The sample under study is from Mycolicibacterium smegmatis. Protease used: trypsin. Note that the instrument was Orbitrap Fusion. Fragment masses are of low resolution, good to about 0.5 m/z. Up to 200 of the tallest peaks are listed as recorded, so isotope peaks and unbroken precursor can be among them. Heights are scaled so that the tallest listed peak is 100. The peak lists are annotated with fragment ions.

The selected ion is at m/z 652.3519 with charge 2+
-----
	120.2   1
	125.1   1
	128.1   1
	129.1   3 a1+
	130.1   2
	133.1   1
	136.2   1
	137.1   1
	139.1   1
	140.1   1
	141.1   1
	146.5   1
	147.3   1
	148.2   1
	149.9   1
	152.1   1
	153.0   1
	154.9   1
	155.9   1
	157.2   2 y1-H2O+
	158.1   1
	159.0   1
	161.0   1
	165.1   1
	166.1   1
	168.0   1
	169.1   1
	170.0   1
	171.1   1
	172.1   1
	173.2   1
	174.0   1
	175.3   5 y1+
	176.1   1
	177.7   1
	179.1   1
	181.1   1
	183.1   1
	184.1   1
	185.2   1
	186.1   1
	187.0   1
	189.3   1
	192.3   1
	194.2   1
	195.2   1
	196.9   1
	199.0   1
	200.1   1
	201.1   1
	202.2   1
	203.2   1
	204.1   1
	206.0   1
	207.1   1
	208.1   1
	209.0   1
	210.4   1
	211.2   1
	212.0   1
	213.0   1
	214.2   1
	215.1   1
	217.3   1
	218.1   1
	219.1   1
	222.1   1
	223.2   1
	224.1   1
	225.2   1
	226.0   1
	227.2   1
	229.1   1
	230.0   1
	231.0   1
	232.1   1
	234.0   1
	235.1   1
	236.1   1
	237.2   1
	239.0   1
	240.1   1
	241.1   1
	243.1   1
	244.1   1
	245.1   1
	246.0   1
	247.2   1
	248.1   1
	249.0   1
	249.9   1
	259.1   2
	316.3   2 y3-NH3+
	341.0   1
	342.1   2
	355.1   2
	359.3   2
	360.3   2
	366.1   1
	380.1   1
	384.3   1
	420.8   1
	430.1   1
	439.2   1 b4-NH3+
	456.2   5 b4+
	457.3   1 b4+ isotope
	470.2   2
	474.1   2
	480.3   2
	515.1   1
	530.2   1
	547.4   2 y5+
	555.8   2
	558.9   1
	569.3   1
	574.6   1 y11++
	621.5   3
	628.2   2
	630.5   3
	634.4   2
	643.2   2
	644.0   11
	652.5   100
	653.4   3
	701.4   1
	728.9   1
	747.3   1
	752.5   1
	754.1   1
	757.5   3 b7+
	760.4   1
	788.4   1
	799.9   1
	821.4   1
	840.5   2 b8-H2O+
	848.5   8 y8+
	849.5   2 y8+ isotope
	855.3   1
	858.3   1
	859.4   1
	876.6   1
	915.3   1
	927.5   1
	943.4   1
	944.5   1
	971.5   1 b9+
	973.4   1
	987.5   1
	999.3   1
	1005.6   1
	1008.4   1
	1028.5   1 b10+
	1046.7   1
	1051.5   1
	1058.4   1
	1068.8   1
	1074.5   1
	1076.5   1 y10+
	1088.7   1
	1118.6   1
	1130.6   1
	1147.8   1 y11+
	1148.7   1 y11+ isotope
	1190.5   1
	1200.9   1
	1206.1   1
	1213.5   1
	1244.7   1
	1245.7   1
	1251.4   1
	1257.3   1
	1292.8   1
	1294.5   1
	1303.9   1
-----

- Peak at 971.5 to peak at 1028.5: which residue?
  A residue mass of 57.0, that of glycine (G), matches the observed gap of 57.0.

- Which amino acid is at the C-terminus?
  Arginine, symbol R.

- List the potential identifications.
  RALDTAETLGTR, probability 0.99

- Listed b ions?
  b4, b7, b9 and b10.